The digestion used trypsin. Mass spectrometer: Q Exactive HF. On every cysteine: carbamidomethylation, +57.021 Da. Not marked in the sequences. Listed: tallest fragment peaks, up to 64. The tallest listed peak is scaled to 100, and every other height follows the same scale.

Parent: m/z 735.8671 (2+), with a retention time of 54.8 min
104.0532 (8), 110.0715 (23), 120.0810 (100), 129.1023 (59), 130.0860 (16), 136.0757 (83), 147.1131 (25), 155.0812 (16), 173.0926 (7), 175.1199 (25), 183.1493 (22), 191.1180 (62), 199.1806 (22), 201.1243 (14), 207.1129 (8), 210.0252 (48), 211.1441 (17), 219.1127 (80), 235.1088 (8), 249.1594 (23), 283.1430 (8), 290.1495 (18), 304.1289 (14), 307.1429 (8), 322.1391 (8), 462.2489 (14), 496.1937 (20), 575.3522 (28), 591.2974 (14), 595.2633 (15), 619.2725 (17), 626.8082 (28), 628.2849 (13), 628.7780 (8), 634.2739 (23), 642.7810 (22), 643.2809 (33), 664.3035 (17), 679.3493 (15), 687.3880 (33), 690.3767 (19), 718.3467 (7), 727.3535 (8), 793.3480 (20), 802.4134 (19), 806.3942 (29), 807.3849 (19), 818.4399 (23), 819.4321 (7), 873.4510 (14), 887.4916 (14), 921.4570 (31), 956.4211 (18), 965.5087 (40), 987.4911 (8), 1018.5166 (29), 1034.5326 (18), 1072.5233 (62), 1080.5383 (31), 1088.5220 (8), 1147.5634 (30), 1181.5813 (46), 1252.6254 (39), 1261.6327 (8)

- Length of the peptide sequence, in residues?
  A total of 14 residues.

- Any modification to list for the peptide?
  No modification to report.

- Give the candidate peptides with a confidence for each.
  AFATDFQDSAAAKK
Estimated confidence: 99%
Competing matches: none

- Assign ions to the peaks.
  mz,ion
120.0810,immonium F
129.1023,y1-H2O
130.0860,y1-NH3
147.1131,y1
191.1180,a2
219.1127,b2
290.1495,b3
575.3522,y6
591.2974,y11++
626.8082,y12++
690.3767,y7
727.3535,precursor-NH3++
818.4399,y8
965.5087,y9
1080.5383,y10
1181.5813,y11
1252.6254,y12

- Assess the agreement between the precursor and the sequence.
  Compared with the calculated m/z (735.8648), the error amounts to +3.1 ppm.